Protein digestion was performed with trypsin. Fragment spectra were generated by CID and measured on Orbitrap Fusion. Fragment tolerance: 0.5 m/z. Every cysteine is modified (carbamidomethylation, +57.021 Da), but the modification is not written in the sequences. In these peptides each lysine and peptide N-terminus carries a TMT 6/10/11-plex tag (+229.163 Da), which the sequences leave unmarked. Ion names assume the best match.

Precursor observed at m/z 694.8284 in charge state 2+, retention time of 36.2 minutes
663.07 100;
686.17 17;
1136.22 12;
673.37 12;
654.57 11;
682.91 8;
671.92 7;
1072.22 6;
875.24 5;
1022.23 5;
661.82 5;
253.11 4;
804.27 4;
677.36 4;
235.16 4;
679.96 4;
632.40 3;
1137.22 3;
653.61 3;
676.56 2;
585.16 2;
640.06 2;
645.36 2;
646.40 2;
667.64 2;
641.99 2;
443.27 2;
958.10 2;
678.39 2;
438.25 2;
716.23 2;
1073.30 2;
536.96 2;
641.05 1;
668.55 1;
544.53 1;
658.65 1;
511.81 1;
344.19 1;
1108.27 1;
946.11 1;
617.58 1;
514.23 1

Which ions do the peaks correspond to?
1136.22 [b8], 673.37 [b4], 875.24 [b6], 1022.23 [b7], 253.11 [y2], 804.27 [b5], 235.16 [y2-H2O], 1137.22 [b8 isotope], 585.16 [y5]

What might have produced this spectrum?
NVTEMAM[Oxidation]NPH (prob. 99%)

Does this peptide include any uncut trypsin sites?
No, none.

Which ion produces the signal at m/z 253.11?
The ion y2 gives the peak at m/z 253.11; it corresponds to the last 2 residues (PH), charge 1+.

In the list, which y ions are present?
y2 and y5.

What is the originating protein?
ATP-dependent RNA helicase DDX50 (DDX50, Q9BQ39), residues 401 to 410.